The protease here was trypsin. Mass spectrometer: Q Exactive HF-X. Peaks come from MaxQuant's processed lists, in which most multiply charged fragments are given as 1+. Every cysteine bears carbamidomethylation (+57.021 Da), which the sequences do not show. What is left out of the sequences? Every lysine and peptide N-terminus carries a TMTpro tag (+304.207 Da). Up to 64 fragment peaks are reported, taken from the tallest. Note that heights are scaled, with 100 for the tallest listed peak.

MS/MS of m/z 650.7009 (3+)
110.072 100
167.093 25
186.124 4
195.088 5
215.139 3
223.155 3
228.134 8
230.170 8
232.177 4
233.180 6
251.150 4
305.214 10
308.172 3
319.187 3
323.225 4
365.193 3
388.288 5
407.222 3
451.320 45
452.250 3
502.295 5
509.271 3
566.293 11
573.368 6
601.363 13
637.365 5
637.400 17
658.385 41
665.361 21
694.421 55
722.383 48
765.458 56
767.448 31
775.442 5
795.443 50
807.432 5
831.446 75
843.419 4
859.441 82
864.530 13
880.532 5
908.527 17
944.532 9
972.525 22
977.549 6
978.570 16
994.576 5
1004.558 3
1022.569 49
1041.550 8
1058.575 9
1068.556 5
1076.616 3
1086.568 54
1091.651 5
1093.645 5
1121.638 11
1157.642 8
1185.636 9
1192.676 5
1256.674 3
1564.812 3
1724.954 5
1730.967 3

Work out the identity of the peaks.
451.320 is y_1+ | 637.400 is y_2+ | 694.421 is y_3+ | 765.458 is y_4+ | 864.530 is y_5+ | 978.570 is y_6+ | 1091.651 is y_7+ | 452.250 is b_1+ | 509.271 is b_2+ | 566.293 is b_3+ | 665.361 is b_4+ | 722.383 is b_5+ | 859.441 is b_6+ | 972.525 is b_7+ | 1086.568 is b_8+ | 1185.636 is b_9+ | 1256.674 is b_10+ | 502.295 is b_3-CH4SO+ | 601.363 is b_4-CH4SO+ | 658.385 is b_5-CH4SO+ | 795.443 is b_6-CH4SO+ | 908.527 is b_7-CH4SO+ | 1022.569 is b_8-CH4SO+ | 1068.556 is b_8-H2O+ | 1121.638 is b_9-CH4SO+ | 1192.676 is b_10-CH4SO+ | 637.365 is a_4+ | 831.446 is a_6+ | 944.532 is a_7+ | 1058.575 is a_8+ | 1157.642 is a_9+ | 167.093 is internal GH-CO | 195.088 is internal GH | 223.155 is internal HL-CO | 228.134 is internal LN | 251.150 is internal HL | 308.172 is internal GHL | 365.193 is internal HLN | 110.072 is imm. H | 305.214 is cleaved tag

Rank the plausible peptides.
M[+15.9949]GGVGHLNVAGWK 0.99

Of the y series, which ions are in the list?
y1, y2, y3, y4, y5, y6 and y7.

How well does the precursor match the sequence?
The error is +0.3 ppm relative to the theoretical m/z of 650.7007.

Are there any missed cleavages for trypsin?
Count: 0.